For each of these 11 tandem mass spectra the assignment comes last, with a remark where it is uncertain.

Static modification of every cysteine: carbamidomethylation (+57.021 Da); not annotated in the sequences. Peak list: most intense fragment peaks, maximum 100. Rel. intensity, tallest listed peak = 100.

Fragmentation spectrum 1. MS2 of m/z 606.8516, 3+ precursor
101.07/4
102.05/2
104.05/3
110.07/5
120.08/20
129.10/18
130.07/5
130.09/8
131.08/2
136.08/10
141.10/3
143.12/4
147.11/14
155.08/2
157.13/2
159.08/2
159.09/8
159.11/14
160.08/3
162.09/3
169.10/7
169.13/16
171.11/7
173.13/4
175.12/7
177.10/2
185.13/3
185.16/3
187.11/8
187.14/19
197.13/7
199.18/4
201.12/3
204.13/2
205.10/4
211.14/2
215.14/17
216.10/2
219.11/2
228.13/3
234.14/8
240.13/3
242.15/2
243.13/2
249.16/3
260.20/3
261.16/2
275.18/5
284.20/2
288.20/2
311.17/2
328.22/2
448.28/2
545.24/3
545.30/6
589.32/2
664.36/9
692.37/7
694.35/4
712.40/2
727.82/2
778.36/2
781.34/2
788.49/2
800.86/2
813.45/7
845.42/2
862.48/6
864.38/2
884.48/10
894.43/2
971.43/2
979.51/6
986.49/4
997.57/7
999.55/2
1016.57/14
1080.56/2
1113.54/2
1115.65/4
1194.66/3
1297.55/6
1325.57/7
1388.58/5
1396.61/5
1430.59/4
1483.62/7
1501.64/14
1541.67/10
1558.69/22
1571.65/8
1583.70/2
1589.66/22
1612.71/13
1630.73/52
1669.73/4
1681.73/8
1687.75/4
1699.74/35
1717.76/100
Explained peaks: no ion series assigned
Best match: not identified

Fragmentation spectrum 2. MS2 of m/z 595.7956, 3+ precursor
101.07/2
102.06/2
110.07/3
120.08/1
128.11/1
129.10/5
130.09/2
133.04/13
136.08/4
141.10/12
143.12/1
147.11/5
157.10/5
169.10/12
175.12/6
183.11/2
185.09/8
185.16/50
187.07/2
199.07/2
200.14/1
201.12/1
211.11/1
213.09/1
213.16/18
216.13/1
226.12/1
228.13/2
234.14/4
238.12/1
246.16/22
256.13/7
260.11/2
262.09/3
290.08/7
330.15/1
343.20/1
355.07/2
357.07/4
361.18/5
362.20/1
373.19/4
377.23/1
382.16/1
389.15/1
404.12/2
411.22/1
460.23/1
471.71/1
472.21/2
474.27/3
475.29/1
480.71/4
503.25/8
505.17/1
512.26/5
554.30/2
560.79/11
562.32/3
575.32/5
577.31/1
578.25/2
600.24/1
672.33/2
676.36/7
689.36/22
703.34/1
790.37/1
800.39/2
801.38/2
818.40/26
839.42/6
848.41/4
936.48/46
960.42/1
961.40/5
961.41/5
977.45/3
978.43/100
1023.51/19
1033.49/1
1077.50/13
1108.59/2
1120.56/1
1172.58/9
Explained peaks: no ion series assigned
Best match: no reliable match

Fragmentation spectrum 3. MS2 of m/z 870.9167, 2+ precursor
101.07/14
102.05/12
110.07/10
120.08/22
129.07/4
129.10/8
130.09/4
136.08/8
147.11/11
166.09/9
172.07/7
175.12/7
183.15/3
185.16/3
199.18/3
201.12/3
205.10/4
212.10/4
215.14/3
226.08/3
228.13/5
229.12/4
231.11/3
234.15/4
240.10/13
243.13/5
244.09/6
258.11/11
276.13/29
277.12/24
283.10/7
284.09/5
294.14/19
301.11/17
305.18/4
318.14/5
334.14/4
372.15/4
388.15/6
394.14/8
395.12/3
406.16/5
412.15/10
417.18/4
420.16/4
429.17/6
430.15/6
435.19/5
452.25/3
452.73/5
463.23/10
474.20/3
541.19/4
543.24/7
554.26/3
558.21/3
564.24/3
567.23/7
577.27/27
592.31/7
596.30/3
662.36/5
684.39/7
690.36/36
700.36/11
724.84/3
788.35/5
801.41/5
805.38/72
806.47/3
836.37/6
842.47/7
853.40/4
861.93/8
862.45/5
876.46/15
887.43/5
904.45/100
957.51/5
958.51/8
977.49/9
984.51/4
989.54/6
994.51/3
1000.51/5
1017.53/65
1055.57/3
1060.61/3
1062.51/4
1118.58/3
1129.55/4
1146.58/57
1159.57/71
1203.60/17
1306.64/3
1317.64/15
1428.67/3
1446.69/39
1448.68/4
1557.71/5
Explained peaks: 102.05 immonium E | 120.08 immonium F | 175.12 y1+ | 205.10 b2+ | 334.14 b3+ | 417.18 b4-H2O+ | 435.19 b4+ | 564.24 b5-H2O+ | 700.36 y6+ | 801.41 y7+ | 1062.51 y9+ | 1159.57 y10+ | 1306.64 y11+
Best match: FGETFPNFTPAEVER (85%)
Intensity explained: 14%; Cleavages seen: 8 of 14; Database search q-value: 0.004; Stretches of unproven order: F1-G2, N7-F8, P10-E14

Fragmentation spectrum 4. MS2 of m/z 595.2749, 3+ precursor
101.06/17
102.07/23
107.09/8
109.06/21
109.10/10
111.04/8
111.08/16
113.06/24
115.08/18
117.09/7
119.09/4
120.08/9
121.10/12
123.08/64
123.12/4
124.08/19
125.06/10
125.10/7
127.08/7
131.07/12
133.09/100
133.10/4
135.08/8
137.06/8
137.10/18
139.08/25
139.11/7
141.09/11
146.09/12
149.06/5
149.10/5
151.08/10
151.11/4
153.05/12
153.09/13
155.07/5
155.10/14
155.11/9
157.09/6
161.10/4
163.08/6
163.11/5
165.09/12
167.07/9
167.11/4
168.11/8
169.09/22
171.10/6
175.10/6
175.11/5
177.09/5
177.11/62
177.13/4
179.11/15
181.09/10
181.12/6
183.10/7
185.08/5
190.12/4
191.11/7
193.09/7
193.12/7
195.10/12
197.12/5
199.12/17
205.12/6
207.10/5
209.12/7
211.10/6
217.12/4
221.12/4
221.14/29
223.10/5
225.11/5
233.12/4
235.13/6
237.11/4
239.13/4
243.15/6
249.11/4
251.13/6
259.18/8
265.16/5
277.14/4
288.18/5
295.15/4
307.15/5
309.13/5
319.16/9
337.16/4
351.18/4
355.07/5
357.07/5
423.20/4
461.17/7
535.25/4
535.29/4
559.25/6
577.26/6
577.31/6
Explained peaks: no ion series assigned
Best match: none found

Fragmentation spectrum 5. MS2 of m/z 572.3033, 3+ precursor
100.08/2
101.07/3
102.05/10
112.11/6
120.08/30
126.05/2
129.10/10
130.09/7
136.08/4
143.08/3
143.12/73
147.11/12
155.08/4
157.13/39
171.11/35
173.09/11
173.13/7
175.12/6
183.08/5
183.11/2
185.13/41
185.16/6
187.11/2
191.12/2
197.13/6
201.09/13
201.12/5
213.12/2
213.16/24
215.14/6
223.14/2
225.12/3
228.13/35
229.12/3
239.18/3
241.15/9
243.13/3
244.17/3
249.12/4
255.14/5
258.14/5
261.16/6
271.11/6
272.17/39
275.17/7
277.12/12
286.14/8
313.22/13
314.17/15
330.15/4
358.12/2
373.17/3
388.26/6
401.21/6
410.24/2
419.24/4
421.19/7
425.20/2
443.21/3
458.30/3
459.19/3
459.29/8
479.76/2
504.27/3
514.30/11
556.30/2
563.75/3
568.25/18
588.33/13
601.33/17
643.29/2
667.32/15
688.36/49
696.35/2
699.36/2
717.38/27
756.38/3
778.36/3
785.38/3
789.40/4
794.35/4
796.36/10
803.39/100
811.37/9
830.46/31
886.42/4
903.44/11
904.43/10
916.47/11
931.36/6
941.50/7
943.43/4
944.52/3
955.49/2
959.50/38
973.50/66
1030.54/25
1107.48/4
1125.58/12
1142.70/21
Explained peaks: no ion series assigned
Best match: unidentified

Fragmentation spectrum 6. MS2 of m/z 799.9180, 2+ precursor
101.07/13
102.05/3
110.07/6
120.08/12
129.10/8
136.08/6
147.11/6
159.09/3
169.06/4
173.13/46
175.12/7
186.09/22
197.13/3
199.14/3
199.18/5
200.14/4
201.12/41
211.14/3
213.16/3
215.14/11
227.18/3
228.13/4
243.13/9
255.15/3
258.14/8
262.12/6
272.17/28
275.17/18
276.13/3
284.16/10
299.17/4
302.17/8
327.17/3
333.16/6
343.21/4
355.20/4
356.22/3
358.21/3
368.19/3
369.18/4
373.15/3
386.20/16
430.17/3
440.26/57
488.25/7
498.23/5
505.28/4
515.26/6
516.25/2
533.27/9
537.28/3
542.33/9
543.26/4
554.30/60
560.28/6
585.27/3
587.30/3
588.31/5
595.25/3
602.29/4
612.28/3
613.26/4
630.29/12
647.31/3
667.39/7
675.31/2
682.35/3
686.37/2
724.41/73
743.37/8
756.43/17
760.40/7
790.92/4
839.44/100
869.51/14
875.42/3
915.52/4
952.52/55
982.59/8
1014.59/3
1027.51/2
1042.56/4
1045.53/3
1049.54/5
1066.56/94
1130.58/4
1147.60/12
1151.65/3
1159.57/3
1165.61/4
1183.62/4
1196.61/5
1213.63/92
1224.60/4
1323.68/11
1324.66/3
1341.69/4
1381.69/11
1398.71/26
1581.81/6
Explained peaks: no ion series assigned
Best match: no peptide assigned

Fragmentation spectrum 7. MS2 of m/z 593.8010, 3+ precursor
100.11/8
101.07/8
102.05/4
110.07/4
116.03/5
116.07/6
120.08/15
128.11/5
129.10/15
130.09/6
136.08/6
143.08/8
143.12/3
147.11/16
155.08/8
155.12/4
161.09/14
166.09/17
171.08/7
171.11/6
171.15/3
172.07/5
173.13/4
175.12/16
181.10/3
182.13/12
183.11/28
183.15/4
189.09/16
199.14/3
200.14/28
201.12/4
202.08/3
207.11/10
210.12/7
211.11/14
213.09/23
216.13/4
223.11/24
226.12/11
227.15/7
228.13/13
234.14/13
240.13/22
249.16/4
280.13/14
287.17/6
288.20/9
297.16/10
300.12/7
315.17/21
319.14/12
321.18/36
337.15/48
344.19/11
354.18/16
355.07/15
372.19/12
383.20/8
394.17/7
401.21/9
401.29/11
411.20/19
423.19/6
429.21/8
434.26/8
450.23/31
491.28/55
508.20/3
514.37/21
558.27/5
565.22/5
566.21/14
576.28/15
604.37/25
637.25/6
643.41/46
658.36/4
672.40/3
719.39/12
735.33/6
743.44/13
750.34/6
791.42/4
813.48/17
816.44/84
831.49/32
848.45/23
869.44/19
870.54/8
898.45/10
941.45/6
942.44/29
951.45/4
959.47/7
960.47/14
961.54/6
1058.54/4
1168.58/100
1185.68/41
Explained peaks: no ion series assigned
Best match: unidentified

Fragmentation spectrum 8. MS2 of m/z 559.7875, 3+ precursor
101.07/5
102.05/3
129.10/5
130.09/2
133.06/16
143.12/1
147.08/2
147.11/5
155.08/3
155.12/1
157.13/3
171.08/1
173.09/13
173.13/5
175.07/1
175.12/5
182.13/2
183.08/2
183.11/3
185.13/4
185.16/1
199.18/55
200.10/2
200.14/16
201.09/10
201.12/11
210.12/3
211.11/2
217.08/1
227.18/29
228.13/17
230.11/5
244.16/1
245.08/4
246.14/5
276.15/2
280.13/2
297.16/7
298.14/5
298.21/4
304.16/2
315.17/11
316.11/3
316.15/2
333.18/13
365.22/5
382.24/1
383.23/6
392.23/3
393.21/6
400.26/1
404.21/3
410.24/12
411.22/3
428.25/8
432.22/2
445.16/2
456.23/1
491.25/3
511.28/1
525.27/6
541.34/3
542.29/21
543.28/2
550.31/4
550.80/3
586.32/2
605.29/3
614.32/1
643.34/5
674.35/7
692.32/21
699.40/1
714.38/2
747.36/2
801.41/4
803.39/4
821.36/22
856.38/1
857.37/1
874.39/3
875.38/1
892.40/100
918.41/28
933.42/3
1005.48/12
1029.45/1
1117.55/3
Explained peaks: no ion series assigned
Best match: unassigned

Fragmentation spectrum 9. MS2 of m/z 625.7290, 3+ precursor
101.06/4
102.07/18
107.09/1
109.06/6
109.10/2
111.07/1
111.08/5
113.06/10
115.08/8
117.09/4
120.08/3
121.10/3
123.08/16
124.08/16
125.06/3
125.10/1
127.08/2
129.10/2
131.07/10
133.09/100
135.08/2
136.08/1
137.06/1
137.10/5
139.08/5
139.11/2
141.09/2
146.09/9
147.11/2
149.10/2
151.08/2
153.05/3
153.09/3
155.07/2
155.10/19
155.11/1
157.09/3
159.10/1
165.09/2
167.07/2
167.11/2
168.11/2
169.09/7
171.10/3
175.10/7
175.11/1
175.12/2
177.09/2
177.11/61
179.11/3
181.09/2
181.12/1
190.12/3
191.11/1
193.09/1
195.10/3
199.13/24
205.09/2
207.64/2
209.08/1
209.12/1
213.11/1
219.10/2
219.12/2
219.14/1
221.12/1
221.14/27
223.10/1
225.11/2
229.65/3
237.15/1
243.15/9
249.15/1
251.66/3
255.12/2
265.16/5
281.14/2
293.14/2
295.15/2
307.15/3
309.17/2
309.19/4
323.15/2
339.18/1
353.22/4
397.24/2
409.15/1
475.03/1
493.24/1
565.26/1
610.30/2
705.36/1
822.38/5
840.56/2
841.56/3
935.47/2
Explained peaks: no ion series assigned
Best match: unknown

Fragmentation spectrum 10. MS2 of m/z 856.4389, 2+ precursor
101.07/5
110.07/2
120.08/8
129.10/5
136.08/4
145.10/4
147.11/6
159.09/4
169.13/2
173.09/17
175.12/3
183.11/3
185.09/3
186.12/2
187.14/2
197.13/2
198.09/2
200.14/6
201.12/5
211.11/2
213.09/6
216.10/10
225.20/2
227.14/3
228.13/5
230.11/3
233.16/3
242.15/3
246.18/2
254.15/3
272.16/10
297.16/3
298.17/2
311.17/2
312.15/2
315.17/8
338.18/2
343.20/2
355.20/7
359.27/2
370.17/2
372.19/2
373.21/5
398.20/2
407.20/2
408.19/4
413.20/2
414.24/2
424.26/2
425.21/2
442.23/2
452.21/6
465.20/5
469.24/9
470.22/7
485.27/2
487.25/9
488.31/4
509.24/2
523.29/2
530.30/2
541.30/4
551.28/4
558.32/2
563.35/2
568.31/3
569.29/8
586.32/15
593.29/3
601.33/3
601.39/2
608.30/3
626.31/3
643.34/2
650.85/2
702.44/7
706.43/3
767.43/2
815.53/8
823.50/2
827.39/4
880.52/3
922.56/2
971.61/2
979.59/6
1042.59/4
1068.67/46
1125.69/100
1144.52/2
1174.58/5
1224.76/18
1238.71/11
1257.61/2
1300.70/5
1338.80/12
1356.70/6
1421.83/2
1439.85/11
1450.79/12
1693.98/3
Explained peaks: no ion series assigned
Best match: no confident match

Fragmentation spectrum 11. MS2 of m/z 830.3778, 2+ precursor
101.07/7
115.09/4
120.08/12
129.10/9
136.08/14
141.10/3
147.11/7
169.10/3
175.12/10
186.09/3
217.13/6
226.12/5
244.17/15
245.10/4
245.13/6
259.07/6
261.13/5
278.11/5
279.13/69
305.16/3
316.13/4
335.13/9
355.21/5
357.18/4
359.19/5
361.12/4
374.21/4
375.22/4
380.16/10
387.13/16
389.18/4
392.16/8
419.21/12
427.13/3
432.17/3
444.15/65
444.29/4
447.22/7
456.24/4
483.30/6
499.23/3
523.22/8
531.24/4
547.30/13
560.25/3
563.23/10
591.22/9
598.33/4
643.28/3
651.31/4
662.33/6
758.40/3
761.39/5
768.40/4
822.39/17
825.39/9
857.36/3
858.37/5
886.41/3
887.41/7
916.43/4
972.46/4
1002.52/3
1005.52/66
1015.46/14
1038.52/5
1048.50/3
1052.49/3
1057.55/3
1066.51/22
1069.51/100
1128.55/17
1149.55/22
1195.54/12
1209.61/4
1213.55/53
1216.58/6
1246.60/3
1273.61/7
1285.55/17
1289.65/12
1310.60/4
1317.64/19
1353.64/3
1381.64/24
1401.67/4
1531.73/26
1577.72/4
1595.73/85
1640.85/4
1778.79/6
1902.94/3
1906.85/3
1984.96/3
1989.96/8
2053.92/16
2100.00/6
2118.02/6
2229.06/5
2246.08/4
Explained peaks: no ion series assigned
Best match: no reliable match

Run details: This sample is of Nicotiana benthamiana origin. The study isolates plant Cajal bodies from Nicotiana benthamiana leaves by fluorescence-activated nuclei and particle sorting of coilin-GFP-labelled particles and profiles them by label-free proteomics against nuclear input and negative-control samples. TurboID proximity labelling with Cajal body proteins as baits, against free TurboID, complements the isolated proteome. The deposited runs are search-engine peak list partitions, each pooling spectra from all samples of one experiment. Digestion of the proteins employed trypsin. Where isotope peaks gave a fragment's charge, it was converted to its singly charged m/z.